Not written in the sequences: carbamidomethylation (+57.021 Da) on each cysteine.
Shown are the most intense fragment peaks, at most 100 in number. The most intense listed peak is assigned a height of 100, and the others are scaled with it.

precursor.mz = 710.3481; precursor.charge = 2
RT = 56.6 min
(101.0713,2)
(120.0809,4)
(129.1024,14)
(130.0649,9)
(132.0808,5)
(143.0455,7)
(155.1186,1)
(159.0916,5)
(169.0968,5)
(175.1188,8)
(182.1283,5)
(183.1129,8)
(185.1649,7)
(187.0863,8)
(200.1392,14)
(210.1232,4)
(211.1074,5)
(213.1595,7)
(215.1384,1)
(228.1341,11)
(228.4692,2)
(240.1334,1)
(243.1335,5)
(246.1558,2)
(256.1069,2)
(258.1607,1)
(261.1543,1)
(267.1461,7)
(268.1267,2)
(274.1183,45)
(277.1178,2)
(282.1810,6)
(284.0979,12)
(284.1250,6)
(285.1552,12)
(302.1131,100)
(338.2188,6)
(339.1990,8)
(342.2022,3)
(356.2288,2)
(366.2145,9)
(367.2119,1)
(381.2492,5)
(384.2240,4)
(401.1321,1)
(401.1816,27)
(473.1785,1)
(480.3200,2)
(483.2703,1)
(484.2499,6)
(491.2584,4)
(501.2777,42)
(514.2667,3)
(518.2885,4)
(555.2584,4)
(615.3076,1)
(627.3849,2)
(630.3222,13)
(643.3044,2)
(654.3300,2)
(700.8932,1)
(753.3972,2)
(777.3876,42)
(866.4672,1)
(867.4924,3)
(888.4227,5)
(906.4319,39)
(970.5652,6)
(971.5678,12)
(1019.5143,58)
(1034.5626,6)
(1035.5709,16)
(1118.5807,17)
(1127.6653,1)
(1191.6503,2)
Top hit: DWVLEFEPASAR - 99%
Chemical formula: C65H94N16O20; Calculated mass: 1418.6830 Da; Mass error: -1.0 ppm; Explained intensity: 65%; Backbone bonds with an ion: 8 of 11; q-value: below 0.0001; Protein match: Electron transport complex I subunit, NADH-ubiquinone oxidoreductase (CCNA_01453, A0A0H3C847); Residues: 22-33; Neutral mass: 1418.682 Da
Assignments: y1 = 175.1188, y2 = 246.1558, y5 = 501.2777, y6 = 630.3222, y7 = 777.3876, y8 = 906.4319, y9 = 1019.5143, y10 = 1118.5807, b2 = 302.1131, b3 = 401.1816, b4 = 514.2667, b5 = 643.3044, y5-18 = 483.2703, y5-17 = 484.2499, y8-18 = 888.4227, a2 = 274.1183, int PA = 169.0968, int VL-28 = 185.1649, int VL = 213.1595, int LE-28 = 215.1384, int LE = 243.1335, int EF = 277.1178, int VLE = 342.2022, F immonium = 120.0809, W immonium = 159.0916
Further peaks fit a co-eluting peptide: QVGVPALVVFM(ox)NK (2+, m/z 709.40): b2 = 228.1341, y2 = 261.1543, b3 = 285.1552, b4 = 384.2240, y4 = 555.2584, y5 = 654.3300, y6 = 753.3972, y9 = 1034.5626

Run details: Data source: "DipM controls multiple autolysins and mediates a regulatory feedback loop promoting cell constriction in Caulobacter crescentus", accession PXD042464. The sample was taken from Caulobacter vibrioides. enzyme=trypsin. For these measurements the instrument was Q Exactive Plus and fragmentation was done by HCD.